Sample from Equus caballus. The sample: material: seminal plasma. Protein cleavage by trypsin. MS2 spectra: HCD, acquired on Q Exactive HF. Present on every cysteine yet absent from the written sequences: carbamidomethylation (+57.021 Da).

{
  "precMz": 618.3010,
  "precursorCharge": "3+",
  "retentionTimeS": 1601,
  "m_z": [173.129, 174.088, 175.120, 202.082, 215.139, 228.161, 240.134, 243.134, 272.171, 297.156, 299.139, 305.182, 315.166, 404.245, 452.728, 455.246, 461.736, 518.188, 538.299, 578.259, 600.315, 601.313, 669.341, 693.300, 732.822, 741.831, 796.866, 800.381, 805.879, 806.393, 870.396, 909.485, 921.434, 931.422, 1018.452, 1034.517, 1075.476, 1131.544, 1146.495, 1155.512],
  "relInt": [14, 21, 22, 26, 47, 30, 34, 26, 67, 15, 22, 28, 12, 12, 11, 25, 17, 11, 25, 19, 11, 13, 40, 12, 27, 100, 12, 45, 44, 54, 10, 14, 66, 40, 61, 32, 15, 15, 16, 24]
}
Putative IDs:
1. LEKPTEHSMMMTVYR [90%]
PTMs: none; Calculated mass: 1851.8681 Da; Mass error: +7.0 ppm; Intensity explained: 51%; Bond coverage: 11 of 14; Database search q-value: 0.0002
Explained peaks:
- y1, 175.120
- a2, 215.139
- b2, 243.134
- b8-H2O++, 452.728
- b8++, 461.736
- y4, 538.299
- y9++, 578.259
- y5, 669.341
- y11++, 693.300
- y12-H2O++, 732.822
- y12++, 741.831
- y13-H2O++, 796.866
- y6, 800.381
- y13++, 805.879
- y14++, 870.396
- y7, 931.422
- y8, 1018.452
- y9, 1155.512